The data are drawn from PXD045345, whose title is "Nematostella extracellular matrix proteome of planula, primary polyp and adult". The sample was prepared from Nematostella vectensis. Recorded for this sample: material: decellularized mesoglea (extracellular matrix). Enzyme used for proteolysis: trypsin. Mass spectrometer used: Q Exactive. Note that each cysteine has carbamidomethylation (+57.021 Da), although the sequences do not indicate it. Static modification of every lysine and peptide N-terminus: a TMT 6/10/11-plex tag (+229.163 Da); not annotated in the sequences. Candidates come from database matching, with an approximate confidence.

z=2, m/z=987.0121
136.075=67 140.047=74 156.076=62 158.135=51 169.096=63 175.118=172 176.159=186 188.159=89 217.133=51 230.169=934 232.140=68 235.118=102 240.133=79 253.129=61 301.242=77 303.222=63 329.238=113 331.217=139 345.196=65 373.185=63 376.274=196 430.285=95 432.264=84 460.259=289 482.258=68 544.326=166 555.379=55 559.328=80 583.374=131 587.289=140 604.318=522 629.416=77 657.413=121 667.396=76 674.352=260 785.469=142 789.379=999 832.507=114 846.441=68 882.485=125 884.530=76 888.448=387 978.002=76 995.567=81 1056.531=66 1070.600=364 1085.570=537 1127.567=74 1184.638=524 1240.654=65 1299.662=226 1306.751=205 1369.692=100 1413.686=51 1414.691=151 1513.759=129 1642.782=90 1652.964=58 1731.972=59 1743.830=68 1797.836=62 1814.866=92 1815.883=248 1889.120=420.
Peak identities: y1 175.118; y2 232.140; y5 604.318; y7 846.441; y10 1085.570; y11 1184.638; y12 1299.662; y13 1414.691; y14 1513.759; b1 331.217; b2 460.259; b3 559.328; b4 674.352; b5 789.379; b6 888.448; b8 1056.531; b9 1127.567; b10 1240.654; b11 1369.692; y5-NH3 587.289; a1 303.222; a2 432.264; parent-H2O++ 978.002; int(PA) 169.096; int(PAA) 240.133; int(PFQ) 373.185; int(PAALE) 482.258; intact tag 230.169
Sequence: TEVDDVPAALEPFQGR - 99%
PTMs: only the fixed ones
Chemical formula: C84[13C]4H138N21[15N]O29
Theoretical neutral mass: 1972.0105 Da
Error: -0.4 ppm
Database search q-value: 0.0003
Organism: Nematostella vectensis
Order not fixed by the main ion series: P7-A8, P12-Q14